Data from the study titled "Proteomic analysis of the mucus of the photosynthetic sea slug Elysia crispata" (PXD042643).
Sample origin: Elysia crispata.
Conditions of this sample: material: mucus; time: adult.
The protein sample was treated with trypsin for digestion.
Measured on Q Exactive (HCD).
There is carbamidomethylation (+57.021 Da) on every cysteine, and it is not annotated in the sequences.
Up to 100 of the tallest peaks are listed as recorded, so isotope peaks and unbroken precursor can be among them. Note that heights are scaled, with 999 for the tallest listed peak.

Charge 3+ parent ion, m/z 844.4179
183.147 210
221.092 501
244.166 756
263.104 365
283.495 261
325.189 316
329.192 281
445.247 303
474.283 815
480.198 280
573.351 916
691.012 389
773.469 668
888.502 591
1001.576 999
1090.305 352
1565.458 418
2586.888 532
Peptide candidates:
  YGIQSFDTEFDQVLDSIVGNRK, probability 90%
Calculated mass: 2530.2340 Da
Cleavages seen: 6 of 21
Species: Elysia crispata
Precursor neutral mass: 2530.232 Da
Order not fixed by the main ion series: Y1-G2, I3-V13, S16-I17, G19-K22
Ion assignments: 221.092 = b2, 263.104 = internal FD, 474.283 = y4, 573.351 = y5, 773.469 = y7, 888.502 = y8, 1001.576 = y9